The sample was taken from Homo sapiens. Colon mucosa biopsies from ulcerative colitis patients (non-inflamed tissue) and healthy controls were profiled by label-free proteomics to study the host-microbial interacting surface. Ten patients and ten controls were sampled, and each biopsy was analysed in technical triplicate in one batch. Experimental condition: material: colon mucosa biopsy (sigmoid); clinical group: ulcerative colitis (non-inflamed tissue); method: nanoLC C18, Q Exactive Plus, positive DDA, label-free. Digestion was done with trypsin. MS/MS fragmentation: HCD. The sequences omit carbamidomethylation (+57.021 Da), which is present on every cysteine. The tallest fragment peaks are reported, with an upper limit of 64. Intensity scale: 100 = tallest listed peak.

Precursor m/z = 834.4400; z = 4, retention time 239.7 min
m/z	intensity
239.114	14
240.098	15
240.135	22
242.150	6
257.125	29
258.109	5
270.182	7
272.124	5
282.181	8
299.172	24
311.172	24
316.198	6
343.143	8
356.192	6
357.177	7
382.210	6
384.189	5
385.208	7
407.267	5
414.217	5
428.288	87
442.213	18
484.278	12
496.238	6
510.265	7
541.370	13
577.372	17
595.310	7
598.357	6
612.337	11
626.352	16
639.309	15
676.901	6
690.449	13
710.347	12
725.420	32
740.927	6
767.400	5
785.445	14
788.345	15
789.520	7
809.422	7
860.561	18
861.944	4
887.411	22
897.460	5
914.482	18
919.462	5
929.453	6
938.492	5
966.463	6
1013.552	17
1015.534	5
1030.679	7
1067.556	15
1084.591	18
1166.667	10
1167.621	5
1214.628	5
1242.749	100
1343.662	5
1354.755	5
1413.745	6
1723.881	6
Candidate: IQDVGLVPMGGVMSGAVPAAAAQEAVEEDIPIAK at M+1
Confidence in the match: highly likely
Mods: none
Molecular formula: C145H241N37O48S2
Share of listed intensity explained: 45%
Source protein: Large ribosomal subunit protein bL12m (MRPL12, P52815)
Location: 92-125
Taxon: Homo sapiens
Annotated peaks: 240.135 is PAA internal, 242.150 is b_2, 270.182 is VGL internal, 272.124 is DVG internal, 282.181 is PIA internal, 311.172 is PAAA internal, 343.143 is PMGG internal, 357.177 is b_3, 382.210 is PAAAA internal, 385.208 is DVGL internal, 428.288 is y_4, 442.213 is PMGGV internal, 496.238 is b_5-NH3, 510.265 is PAAAAQ internal, 541.370 is y_5, 598.357 is a_6, 626.352 is b_6, 725.420 is b_7, 785.445 is y_7, 861.944 is y_17^2, 897.460 is y_8-NH3, 914.482 is y_8, 938.492 is y_19-NH3^2, 1013.552 is y_9, 1067.556 is b_11, 1084.591 is y_10